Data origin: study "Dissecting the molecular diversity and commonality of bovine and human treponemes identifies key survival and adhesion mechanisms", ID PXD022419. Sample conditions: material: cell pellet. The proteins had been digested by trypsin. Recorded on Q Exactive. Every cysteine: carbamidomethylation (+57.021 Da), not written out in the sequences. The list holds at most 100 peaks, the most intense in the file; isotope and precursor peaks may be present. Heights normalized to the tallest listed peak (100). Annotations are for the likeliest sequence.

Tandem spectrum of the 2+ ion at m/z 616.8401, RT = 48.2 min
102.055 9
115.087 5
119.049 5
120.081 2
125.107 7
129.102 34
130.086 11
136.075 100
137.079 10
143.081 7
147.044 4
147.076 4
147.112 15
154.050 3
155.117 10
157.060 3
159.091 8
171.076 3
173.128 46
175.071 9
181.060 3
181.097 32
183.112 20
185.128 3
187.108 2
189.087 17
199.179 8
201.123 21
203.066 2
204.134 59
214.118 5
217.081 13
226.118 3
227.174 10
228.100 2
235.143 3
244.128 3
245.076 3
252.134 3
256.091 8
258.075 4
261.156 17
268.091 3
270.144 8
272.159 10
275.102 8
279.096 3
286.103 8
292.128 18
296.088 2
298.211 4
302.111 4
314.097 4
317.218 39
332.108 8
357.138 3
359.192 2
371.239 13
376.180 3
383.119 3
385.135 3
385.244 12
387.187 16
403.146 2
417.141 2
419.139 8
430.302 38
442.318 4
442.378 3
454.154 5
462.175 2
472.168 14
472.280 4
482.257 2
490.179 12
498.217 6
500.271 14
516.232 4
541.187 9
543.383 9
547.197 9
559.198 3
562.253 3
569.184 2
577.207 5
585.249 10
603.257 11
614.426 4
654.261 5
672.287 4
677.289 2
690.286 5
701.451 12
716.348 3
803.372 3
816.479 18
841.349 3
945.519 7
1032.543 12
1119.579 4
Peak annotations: y1 +K at 147.112 | y2 +G at 204.134 | y3 +I at 317.218 | y4 +L at 430.302 | y5 +I at 543.383 | y6 +A at 614.426 | y7 +S at 701.451 | y8 +D at 816.479 | y9 +E at 945.519 | y10 +S at 1032.543 | y11 +S at 1119.579 | b2 +LS at 201.123 | b7 at 690.286 | b8 +I at 803.372 | y1-H2O at 129.102 | y1-NH3 at 130.086 | y2-NH3 at 187.108 | b2-H2O at 183.112 | b3-H2O at 270.144 | b7-H2O at 672.287 | a2 at 173.128 | internal SAI at 272.159 | internal AIL at 298.211 | internal SED-H2O at 314.097 | internal SED at 332.108 | internal SAIL at 385.244 | internal DSAI at 387.187 | internal EDSA at 403.146 | internal SSED at 419.139 | imm. E at 102.055
Rank 1: LSSEDSAILIGK
Assignment confidence: 99%
Modifications: none; Precursor mass error: -0.3 ppm; Matched intensity: 46%; Cleavages seen: 11 of 11; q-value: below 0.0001; Protein: RNA-binding protein KhpB (khpB, A0AA87TFL8); Precursor neutral mass: 1231.666 Da